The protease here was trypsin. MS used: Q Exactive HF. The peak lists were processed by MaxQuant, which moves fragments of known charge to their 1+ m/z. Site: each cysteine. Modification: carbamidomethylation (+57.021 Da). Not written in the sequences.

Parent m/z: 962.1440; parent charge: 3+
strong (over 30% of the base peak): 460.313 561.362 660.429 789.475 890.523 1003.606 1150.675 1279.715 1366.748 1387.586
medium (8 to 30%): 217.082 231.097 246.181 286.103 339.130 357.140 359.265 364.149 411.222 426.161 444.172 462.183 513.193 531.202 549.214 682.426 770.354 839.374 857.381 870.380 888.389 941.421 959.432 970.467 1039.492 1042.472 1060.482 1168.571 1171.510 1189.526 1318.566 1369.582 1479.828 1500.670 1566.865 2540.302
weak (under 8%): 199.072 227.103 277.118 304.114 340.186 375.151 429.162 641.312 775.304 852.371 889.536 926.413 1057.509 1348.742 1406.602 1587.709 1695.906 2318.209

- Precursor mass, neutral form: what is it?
  Neutral mass = 3 × (m/z − 1.00728) = 2883.410 Da.

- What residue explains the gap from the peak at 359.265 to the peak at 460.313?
  Observed difference: 101.048. Matching residue: threonine (T). Residue mass: 101.048.

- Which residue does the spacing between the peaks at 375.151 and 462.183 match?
  The gap equals 87.032 and corresponds to serine (S), which has a residue mass of 87.032.

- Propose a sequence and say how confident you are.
  ESSASSPELATEESISEFLTQ(deam)VTTLVK
Reliability: 99%
Alternative assignments: -

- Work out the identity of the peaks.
  199.072 b2-H2O | 217.082 b2 | 227.103 internal PE | 231.097 internal TE | 246.181 y2 | 277.118 internal EF | 286.103 b3-H2O | 304.114 b3 | 340.186 internal PEL | 357.140 b4-H2O | 359.265 y3 | 364.149 internal SEF | 375.151 b4 | 411.222 internal PELA | 444.172 b5-H2O | 460.313 y4 | 462.183 b5 | 531.202 b6-H2O | 549.214 b6 | 561.362 y5 | 641.312 internal PELATE | 660.429 y6 | 775.304 b8 | 789.475 y7 | 870.380 b9-H2O | 888.389 b9 | 890.523 y8 | 941.421 b10-H2O | 959.432 b10 | 1003.606 y9 | 1042.472 b11-H2O | 1060.482 b11 | 1150.675 y10 | 1171.510 b12-H2O | 1189.526 b12 | 1279.715 y11 | 1318.566 b13 | 1348.742 y12-H2O | 1366.748 y12 | 1387.586 b14-H2O | 1479.828 y13 | 1500.670 b15-H2O | 1566.865 y14 | 1587.709 b16-H2O | 1695.906 y15 | 2318.209 y21-H2O

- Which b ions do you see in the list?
  b2, b3, b4, b5, b6, b8, b9, b10, b11, b12 and b13.